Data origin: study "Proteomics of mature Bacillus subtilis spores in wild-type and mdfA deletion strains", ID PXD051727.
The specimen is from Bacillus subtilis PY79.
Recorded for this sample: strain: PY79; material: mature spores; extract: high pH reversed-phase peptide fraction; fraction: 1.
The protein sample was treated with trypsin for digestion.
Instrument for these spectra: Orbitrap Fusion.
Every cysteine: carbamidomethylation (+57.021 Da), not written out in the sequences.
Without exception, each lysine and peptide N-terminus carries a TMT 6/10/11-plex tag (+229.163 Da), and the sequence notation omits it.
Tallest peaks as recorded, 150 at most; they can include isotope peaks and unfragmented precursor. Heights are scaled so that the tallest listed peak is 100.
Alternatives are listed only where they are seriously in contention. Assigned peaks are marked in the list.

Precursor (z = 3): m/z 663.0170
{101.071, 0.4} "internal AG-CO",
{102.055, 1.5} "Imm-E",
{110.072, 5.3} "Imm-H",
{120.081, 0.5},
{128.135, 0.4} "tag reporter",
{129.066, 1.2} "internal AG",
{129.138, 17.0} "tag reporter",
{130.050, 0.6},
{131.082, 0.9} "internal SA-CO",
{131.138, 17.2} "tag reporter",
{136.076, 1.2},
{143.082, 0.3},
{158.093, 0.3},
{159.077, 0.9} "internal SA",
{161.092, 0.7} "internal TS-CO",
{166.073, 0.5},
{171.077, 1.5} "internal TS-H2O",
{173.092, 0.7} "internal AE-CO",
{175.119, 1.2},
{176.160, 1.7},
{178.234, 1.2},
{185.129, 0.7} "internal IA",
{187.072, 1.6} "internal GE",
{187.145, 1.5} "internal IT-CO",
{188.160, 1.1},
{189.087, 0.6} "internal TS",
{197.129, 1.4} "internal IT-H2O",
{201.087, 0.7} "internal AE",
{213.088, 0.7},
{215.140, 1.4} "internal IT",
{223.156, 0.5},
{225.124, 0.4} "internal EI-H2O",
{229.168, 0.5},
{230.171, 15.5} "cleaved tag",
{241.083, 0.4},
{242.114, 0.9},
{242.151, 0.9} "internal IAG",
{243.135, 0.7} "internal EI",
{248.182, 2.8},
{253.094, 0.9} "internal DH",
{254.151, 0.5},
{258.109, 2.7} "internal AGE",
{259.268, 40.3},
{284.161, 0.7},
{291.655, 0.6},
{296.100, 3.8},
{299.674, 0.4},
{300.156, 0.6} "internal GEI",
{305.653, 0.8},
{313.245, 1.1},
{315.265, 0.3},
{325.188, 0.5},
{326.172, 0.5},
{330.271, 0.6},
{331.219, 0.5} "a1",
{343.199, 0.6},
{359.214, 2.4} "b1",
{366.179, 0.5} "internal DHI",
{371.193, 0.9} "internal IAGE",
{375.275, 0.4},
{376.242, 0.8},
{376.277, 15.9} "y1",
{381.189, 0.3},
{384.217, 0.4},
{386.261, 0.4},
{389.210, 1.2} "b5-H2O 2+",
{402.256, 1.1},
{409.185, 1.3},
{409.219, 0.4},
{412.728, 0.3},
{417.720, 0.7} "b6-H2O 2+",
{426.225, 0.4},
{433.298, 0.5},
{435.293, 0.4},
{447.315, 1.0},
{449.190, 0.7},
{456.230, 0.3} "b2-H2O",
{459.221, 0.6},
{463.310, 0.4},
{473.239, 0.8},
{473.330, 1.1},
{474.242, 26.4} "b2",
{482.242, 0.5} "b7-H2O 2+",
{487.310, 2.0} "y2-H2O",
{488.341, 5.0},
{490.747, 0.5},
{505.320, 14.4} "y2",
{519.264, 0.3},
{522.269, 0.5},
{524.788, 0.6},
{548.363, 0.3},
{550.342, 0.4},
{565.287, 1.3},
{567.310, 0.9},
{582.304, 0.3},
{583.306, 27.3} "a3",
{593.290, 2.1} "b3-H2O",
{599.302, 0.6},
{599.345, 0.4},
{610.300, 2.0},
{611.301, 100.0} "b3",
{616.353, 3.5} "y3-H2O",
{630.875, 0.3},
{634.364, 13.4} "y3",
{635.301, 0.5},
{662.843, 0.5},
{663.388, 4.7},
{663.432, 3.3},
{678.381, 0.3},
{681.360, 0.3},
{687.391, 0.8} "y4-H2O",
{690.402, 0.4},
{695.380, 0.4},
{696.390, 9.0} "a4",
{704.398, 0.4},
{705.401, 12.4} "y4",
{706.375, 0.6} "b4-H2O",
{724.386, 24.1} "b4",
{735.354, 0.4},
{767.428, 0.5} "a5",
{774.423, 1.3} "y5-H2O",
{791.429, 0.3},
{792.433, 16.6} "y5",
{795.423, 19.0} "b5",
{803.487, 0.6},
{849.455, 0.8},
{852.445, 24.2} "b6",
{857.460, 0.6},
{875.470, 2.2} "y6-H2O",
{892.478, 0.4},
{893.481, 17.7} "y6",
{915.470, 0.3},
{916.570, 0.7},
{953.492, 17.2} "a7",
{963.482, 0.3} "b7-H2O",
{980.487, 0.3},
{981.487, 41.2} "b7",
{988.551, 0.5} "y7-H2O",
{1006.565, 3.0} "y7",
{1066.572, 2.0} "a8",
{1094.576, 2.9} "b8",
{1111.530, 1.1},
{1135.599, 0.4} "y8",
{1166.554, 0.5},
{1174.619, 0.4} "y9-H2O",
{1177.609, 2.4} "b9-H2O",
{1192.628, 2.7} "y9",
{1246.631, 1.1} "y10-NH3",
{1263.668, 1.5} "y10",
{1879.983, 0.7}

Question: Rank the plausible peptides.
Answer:
  EDHIAGEITSAEEK, 99%

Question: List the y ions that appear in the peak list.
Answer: y1, y2, y3, y4, y5, y6, y7, y8, y9 and y10.

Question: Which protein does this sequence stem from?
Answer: ATP synthase subunit b (atpF, P37814), residues 47 to 60.

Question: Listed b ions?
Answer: b1, b2, b3, b4, b5, b6, b7 and b8.

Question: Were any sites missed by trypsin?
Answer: Zero.